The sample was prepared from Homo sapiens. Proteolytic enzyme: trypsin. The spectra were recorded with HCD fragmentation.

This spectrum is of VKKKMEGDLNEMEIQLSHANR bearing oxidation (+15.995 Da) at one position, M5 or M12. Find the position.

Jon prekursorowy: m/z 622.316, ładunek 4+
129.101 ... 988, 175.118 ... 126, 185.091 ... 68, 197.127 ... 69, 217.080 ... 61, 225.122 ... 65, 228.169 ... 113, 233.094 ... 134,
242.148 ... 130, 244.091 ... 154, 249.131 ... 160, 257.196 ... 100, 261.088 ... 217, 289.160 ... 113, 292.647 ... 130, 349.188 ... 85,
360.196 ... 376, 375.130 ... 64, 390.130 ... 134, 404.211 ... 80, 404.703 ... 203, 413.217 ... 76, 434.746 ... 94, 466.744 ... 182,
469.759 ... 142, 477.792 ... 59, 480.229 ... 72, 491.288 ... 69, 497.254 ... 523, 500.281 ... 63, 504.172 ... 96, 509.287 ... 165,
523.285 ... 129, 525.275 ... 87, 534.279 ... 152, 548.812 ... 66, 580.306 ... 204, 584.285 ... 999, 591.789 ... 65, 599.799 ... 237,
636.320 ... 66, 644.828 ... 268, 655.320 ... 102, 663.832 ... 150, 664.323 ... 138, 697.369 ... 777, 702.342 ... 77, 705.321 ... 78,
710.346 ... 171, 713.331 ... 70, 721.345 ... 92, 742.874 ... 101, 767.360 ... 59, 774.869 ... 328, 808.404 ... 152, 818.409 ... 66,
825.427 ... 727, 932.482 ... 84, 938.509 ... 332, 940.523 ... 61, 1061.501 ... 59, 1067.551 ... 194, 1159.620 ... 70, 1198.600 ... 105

Looking at b10^2 at 580.306, y10^2 at 599.799 and b11^2 at 644.828, the match is with M5, not with M12. Site: M5. Peptide: VKKKM(+15.99)EGDLNEMEIQLSHANR.

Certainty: 0.98
Interpreted peaks: 175.12 is y1, 289.16 is y2, 360.20 is y3, 497.25 is y4, 249.13 is y4^2, 584.29 is y5, 292.65 is y5^2, 697.37 is y6, 349.19 is y6^2, 825.43 is y7, 413.22 is y7^2, 938.51 is y8, 469.76 is y8^2, 1067.55 is y9, 534.28 is y9^2, 1198.60 is y10, 599.80 is y10^2, 664.32 is y11^2, 721.35 is y12^2, 228.17 is b2, 932.48 is b8, 466.74 is b8^2, 523.29 is b9^2, 580.31 is b10^2, 644.83 is b11^2, 710.35 is b12^2, 774.87 is b13^2, 480.23 is y4-NH3, 808.40 is y7-NH3, 404.21 is y7-H2O^2, 404.70 is y7-NH3^2, 525.28 is y9-H2O^2, 655.32 is y11-H2O^2, 636.32 is b11-NH3^2, 233.09 is internal EM-CO, 242.15 is internal IQ, 244.09 is internal NE, 257.20 is internal KK, 261.09 is internal EM, 375.13 is internal NEM, 390.13 is internal EME, 504.17 is internal NEME